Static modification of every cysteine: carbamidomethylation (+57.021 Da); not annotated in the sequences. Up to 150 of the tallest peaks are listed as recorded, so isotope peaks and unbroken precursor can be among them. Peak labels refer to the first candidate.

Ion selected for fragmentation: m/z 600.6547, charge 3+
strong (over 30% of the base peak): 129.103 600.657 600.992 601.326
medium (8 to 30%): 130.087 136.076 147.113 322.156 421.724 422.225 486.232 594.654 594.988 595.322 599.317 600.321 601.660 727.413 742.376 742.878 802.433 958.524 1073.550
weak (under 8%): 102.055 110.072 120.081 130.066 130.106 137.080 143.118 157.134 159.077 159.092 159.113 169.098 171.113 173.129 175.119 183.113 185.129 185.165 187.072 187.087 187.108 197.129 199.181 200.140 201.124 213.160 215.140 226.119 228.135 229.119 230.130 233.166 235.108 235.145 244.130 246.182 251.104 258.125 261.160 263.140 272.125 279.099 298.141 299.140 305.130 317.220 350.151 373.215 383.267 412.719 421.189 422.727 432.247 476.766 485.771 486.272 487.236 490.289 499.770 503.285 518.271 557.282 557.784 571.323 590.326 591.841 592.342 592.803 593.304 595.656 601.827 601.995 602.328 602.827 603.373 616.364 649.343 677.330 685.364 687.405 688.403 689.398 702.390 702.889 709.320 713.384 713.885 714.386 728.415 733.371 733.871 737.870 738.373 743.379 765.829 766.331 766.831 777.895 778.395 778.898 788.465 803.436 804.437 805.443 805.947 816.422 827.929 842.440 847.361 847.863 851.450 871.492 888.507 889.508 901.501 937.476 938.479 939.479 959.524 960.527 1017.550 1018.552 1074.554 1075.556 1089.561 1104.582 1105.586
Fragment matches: imm E = 102.055, y1-H2O = 129.103, y1-NH3 = 130.087, y1-H2O isotope = 130.106, internal AV-CO = 143.118, y1 = 147.113, internal AL-CO = 157.134, internal DA-CO = 159.077, y3^2+ = 159.113, internal AV = 171.113, internal AL = 185.129, internal DA = 187.072, b4-NH3^2+ = 235.108, internal KN[Deamidated] = 244.130, y2 = 246.182, internal N[Deamidated]GV = 272.125, y3 = 317.220, b7-H2O^2+ = 412.719, b7^2+ = 421.724, b7^2+ isotope = 422.225, b7^2+ 2nd isotope = 422.727, y4 = 432.247, b4 = 486.232, b4 isotope = 487.236, b9^2+ = 499.770, y5 = 503.285, b10^2+ = 557.282, b10^2+ isotope = 557.784, b11^2+ = 592.803, b11^2+ isotope = 593.304, parent-H2O^3+ = 594.654, parent-H2O^3+ isotope = 594.988, parent-H2O^3+ 2nd isotope = 595.322, parent-H2O^3+ 3rd isotope = 595.656, parent^3+ = 600.657, parent^3+ isotope = 600.992, parent^3+ 2nd isotope = 601.326, parent^3+ 3rd isotope = 601.660, y6 = 616.364, b12^2+ = 649.343, y7 = 687.405, y7 isotope = 688.403, y14-H2O^2+ = 713.384, y14-H2O^2+ isotope = 713.885, y14-H2O^2+ 2nd isotope = 714.386, b6 = 727.413, b6 isotope = 728.415, b14-H2O^2+ = 733.371, b14-H2O^2+ isotope = 733.871, b14^2+ = 742.376, b14^2+ isotope = 742.878, b14^2+ 2nd isotope = 743.379, b15^2+ = 777.895, b15^2+ isotope = 778.395, b15^2+ 2nd isotope = 778.898, y8 = 802.433, y8 isotope = 803.436, y8 2nd isotope = 804.437, b7 = 842.440, y9 = 901.501, y10 = 958.524, y10 isotope = 959.524, y10 2nd isotope = 960.527, y11 = 1073.550, y11 isotope = 1074.554, y11 2nd isotope = 1075.556
Best match: AREELKN[Deamidated]GVDALADAVK (99%)
Molecular formula: C76H130N22O28
Theoretical neutral mass: 1798.9425 Da
Error: -0.1 ppm
Bond coverage: 12 of 16
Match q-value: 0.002
Neutral mass: 1798.942 Da

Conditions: The sample: organism: mouse cecal microbiota; treatment: 100% U-13C glucose labelling; medium: deoxygenated M9 medium with 0.3 g/L sodium thioglycolate; setting: anaerobic incubation. Proteins were subjected to digestion with trypsin. MS/MS on Orbitrap Fusion Lumos, fragmentation by HCD.